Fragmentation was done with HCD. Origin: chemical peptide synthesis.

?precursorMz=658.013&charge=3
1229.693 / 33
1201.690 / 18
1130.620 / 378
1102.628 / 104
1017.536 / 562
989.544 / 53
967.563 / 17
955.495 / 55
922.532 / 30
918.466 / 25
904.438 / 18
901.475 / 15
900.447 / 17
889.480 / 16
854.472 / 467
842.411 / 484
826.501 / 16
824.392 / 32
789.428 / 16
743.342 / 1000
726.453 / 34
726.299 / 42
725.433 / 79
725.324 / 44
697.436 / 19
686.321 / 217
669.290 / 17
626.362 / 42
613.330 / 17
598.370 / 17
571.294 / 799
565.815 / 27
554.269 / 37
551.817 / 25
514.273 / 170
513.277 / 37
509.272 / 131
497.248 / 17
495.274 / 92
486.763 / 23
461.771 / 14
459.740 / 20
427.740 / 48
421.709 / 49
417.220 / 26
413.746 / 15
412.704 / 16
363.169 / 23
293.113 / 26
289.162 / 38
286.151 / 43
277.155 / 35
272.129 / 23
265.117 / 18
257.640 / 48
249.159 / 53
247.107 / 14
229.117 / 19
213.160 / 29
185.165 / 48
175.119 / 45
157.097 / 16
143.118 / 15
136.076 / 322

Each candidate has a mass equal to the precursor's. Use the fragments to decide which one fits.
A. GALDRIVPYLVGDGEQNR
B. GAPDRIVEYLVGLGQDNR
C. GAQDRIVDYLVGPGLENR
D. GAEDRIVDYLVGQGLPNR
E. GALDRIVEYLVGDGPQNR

Best fit: E
The matched b and y ions number 6 for A, 3 for B, 2 for C, 3 for D and 22 for E.

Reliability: very strong
Ion assignments: {"175.119": "y1", "289.162": "y2", "417.220": "y3", "514.273": "y4", "257.640": "y4(2+)", "571.294": "y5", "286.151": "y5(2+)", "686.321": "y6", "743.342": "y7", "842.411": "y8", "421.709": "y8(2+)", "955.495": "y9", "513.277": "b5", "626.362": "b6", "725.433": "b7", "854.472": "b8", "427.740": "b8(2+)", "1017.536": "b9", "509.272": "b9(2+)", "1130.620": "b10", "565.815": "b10(2+)", "1229.693": "b11", "497.248": "y4-NH3", "554.269": "y5-NH3", "669.290": "y6-NH3", "363.169": "y7-H2O(2+)", "412.704": "y8-H2O(2+)", "598.370": "a6", "697.436": "a7", "989.544": "a9", "1102.628": "a10", "1201.690": "a11", "157.097": "int VG", "185.165": "int IV-CO", "213.160": "int IV", "229.117": "int LD", "249.159": "int YL-CO", "265.117": "int EY-CO", "277.155": "int YL", "293.113": "int EY", "136.076": "Imm-Y"}